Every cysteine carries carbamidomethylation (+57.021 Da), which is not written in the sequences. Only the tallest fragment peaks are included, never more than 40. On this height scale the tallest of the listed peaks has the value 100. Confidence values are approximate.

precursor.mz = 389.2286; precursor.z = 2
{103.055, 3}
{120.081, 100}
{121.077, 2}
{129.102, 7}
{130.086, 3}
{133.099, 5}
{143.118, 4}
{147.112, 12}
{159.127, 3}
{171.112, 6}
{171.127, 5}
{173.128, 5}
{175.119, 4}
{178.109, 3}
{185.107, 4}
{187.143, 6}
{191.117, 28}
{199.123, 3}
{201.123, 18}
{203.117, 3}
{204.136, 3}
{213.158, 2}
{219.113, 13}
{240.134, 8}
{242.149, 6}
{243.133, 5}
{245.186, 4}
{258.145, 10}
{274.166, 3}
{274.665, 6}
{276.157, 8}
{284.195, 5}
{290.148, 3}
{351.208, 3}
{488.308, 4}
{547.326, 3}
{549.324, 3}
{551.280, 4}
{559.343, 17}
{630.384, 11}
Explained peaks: y1 +K (147.112); y2 +E (276.157); y4 +VL (488.308); y5 +A (559.343); y6 +A (630.384); b2 +FA (219.113); b3 +A (290.148); y1-H2O (129.102); y1-NH3 (130.086); y2-H2O (258.145); a2 (191.117); internal-AV-CO (143.118); internal-AV (171.112); internal-VL (213.158); internal-AAV (242.149); internal-LE (243.133); internal-AVL (284.195); imm F (120.081)
Sequence: FAAVLEK
How sure: almost certain, 98%
Other candidates: none
Precursor error: -0.8 ppm | Bonds covered: 5 of 6 | Source protein: 3-phosphoshikimate 1-carboxyvinyltransferase (LOC112273460, A0A7I4BZZ3)

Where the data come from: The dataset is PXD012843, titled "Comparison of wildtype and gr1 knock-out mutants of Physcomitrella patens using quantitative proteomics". organism=Physcomitrium patens. Experimental condition: material: protonema; treatment: high light; time: 1 h; mixed genotypes: wild type background (plastid roGFP2 sensor line) and gr1 knockout. The digesting enzyme was trypsin. Recorded with HCD fragmentation (instrument: Q Exactive).